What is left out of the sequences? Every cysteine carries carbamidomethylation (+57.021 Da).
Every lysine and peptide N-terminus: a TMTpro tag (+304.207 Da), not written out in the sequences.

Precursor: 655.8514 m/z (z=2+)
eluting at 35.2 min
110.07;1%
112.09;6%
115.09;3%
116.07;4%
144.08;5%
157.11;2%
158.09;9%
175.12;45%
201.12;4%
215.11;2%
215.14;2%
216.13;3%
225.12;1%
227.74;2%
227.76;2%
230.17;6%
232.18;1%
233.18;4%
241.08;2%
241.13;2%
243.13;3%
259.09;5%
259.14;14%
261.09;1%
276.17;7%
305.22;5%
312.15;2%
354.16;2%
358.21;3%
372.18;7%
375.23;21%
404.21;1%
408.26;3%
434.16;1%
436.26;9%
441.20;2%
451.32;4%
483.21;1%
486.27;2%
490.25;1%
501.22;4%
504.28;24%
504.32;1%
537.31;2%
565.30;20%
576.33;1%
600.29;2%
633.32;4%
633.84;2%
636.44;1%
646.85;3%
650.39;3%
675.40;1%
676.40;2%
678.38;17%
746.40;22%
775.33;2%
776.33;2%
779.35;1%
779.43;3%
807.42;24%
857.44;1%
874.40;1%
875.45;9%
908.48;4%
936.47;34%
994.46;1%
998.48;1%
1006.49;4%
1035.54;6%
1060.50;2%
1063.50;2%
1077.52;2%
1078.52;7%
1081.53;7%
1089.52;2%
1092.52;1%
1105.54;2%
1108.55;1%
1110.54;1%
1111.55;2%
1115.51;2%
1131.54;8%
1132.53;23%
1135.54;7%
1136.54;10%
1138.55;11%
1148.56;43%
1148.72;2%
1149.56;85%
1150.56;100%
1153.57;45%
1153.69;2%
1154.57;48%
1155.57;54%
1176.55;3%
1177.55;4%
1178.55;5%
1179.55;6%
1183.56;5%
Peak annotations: 112.09 (immonium R-NH3); 157.11 (y1-H2O); 158.09 (y1-NH3); 175.12 (y1); 259.14 (y2-NH3); 276.17 (y2); 305.22 (intact tag); 354.16 (internal ELE-H2O); 358.21 (y3-NH3); 372.18 (internal ELE); 375.23 (y3); 408.26 (a1); 436.26 (b1); 486.27 (y4-H2O); 501.22 (internal ELEE); 504.28 (y4); 537.31 (a2); 565.30 (b2); 633.32 (y5); 646.85 (precursor-H2O++); 650.39 (a3); 678.38 (b3); 746.40 (y6); 779.43 (a4); 807.42 (b4); 857.44 (y7-H2O); 875.45 (y7); 908.48 (a5); 936.47 (b5); 1035.54 (b6)
Candidate: MELEEVTR (confidence 0.99)
Elemental formula: C49[13C]7H96N12[15N]2O19S | Precursor mass error: +0.8 ppm | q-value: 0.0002 | Source protein: Sperm-associated antigen 1 (SPAG1, Q07617) | Position in protein: 729-736 | Organism: Homo sapiens | Precursor neutral mass: 1309.688 Da | Order not fixed by the main ion series: none

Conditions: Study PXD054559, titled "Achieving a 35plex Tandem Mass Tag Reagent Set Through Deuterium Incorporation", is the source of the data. This sample is of Homo sapiens origin. Conditions of this sample: material: cells. Enzyme: trypsin. For these spectra the fragmentation method was HCD.